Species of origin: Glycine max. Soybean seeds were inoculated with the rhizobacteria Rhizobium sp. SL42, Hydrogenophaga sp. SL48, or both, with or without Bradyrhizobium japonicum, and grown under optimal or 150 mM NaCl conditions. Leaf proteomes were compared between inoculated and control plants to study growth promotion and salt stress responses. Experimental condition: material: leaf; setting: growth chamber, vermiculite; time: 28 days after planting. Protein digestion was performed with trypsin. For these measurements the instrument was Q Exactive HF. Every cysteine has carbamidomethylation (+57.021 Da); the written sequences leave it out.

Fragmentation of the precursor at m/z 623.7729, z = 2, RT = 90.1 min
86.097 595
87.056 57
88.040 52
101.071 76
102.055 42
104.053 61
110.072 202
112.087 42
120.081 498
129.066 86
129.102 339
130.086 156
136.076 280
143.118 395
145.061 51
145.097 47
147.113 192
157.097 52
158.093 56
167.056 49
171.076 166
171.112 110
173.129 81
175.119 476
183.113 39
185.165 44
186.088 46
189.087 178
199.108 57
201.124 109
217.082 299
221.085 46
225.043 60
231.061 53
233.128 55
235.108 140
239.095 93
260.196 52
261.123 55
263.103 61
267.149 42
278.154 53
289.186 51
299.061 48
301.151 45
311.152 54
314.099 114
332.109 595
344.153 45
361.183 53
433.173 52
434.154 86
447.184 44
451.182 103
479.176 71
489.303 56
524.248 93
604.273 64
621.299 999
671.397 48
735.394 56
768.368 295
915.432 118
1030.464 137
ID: TDDFFPYADR
Probability correct: 99%
PTMs: none; Elemental formula: C57H75N13O19; Theoretical neutral mass: 1245.5302 Da; Precursor error: +0.8 ppm; Share of listed intensity explained: 57%; Cleavages seen: 7 of 9; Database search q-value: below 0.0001; Neutral mass: 1245.531 Da; Order taken from the database: T1-D2, A8-D9
Fragment assignments: {"88.040": "immonium D", "112.087": "immonium R-NH3", "120.081": "immonium F", "136.076": "immonium Y", "158.093": "y1-NH3", "175.119": "y1", "189.087": "a2", "217.082": "b2", "231.061": "internal DD", "233.128": "internal PY-CO", "235.108": "internal YA", "261.123": "internal PY", "263.103": "internal DF", "311.152": "y5²⁺", "314.099": "b3-H2O", "332.109": "b3", "344.153": "y3-NH3", "361.183": "y3", "447.184": "internal PYAD", "451.182": "a4", "479.176": "b4", "524.248": "y4", "604.273": "y5-NH3", "621.299": "y5", "768.368": "y6", "915.432": "y7", "1030.464": "y8"}